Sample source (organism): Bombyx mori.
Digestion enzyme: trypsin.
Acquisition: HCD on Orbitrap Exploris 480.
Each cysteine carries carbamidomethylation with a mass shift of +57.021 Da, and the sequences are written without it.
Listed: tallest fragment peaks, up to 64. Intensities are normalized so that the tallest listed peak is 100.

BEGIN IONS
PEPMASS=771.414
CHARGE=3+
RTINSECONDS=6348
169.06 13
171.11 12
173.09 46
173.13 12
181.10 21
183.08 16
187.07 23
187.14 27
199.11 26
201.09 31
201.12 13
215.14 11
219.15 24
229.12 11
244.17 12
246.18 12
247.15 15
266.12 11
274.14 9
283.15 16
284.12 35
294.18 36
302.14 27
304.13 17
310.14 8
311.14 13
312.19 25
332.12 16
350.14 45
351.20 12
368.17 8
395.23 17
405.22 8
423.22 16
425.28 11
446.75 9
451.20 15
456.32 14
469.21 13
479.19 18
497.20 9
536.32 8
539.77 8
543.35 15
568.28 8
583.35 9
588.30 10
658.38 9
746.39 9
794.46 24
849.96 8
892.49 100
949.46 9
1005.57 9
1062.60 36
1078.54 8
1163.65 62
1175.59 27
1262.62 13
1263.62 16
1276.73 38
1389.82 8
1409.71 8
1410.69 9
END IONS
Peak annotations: 246.18 y2; 456.32 y4; 543.35 y5; 658.38 y6; 892.49 y8; 446.75 y8++; 1005.57 y9; 1062.60 y10; 1163.65 y11; 1276.73 y12; 1389.82 y13; 794.46 y15++; 187.07 b2; 350.14 b3; 497.20 b4; 169.06 b2-H2O; 332.12 b3-H2O; 479.19 b4-H2O; 469.21 a4; 294.18 int. PTI-H2O; 312.19 int. PTI; 368.17 int. GYF; 425.28 int. PTII; 583.35 int. PTIITG
First choice: EGYFVEPTIITGLPHDSPIVK (0.99)
Modified residues: none; Molecular formula: C108H166N24O32; Intensity explained: 48%; From protein: aldehyde dehydrogenase (NAD(+)) (A0A8R1WMM3); Neutral mass: 2311.220 Da; Order taken from the database: E1-G2, V5-E6, P7-T8, P14-H15, P18-I19, V20-K21